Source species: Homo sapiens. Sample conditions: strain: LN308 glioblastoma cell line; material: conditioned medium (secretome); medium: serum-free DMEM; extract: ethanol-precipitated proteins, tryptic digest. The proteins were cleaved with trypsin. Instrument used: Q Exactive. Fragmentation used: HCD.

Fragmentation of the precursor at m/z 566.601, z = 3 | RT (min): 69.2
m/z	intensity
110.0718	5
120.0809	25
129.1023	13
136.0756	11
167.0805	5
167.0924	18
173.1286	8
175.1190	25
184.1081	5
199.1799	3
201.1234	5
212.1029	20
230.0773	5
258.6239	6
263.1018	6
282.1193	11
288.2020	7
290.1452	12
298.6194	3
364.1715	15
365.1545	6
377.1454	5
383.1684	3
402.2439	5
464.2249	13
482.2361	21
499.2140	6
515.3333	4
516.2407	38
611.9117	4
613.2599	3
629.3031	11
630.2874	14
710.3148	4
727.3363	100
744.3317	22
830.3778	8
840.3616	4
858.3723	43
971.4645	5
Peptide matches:
- (cam)-HSTVFDNLPNPEDR	about even, 50%
- H(cam)STVFDNLPNPEDR	less likely, 20%
Measured neutral mass: 1696.781 Da
Fragment ions for the first candidate: y(1) = 175.1190, y(2) = 290.1452, y(4) = 516.2407, y(4)²⁺ = 258.6239, y(5) = 630.2874, y(6) = 727.3363, y(6)²⁺ = 364.1715, b(2) = 282.1193, b(3) = 383.1684, b(4) = 482.2361, b(5) = 629.3031, b(6) = 744.3317, b(7) = 858.3723, b(8) = 971.4645, y(4)-NH3 = 499.2140, y(5)-NH3 = 613.2599, y(6)-NH3 = 710.3148, b(3)-H2O = 365.1545, b(4)-H2O = 464.2249, b(7)-H2O = 840.3616, a(1) = 167.0924, a(7) = 830.3778, internal-TV-CO = 173.1286, internal-PN-CO = 184.1081, internal-TV = 201.1234, internal-PN = 212.1029, internal-DN = 230.0773, internal-FD = 263.1018, internal-FDN = 377.1454, immonium H = 110.0718, immonium F = 120.0809